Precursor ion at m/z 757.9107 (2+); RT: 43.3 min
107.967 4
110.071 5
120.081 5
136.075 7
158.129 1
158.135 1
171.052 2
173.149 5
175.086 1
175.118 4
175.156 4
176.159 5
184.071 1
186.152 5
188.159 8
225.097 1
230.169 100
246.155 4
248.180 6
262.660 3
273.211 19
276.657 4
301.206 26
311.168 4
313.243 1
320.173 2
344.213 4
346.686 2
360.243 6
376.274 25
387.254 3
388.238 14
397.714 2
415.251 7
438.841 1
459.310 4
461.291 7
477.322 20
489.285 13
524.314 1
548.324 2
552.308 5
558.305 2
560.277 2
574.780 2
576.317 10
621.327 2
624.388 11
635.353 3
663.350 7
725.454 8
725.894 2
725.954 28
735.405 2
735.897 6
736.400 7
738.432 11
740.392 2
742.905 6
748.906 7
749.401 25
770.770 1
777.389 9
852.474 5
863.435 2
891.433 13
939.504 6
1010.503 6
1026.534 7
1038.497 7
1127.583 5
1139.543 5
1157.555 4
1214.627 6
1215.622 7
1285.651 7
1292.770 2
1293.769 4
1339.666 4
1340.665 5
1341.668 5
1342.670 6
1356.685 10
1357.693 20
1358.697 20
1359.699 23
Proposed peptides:
#1 (tmt)-ASTSSNNFTK(tmt) | 99%
Modified residues: a TMT 6/10/11-plex tag on the N-terminus and a TMT 6/10/11-plex tag on K10; Error: -4.9 ppm; Explained intensity: 59%; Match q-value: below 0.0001; Species: Mus musculus
Interpreted peaks: Imm-F at 120.081 | whole tag at 230.169 | a1 at 273.211 | b1 at 301.206 | a2 at 360.243 | y1 at 376.274 | b2 at 388.238 | y2-H2O at 459.310 | a3 at 461.291 | y2 at 477.322 | b3 at 489.285 | a4 at 548.324 | b4-H2O at 558.305 | b4 at 576.317 | y3 at 624.388 | a5 at 635.353 | b5 at 663.350 | y4 at 738.432 | precursor-H2O++ at 748.906 | precursor-NH3++ at 749.401 | b6 at 777.389 | y5 at 852.474 | a7 at 863.435 | b7 at 891.433 | y6 at 939.504 | a8 at 1010.503 | y7 at 1026.534 | b8 at 1038.497 | y8 at 1127.583 | b9 at 1139.543 | y9 at 1214.627 | y9 iso1 at 1215.622

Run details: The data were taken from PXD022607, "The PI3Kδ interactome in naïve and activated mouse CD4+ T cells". The analysed material came from Mus musculus. Conditions of this sample: material: CD4+ T cell blasts; extract: streptavidin affinity purification; mixed: p110δ-AviTag vs control pull-down, unstimulated vs TCR-stimulated. enzyme=trypsin. Data were collected with HCD fragmentation on Q Exactive Plus.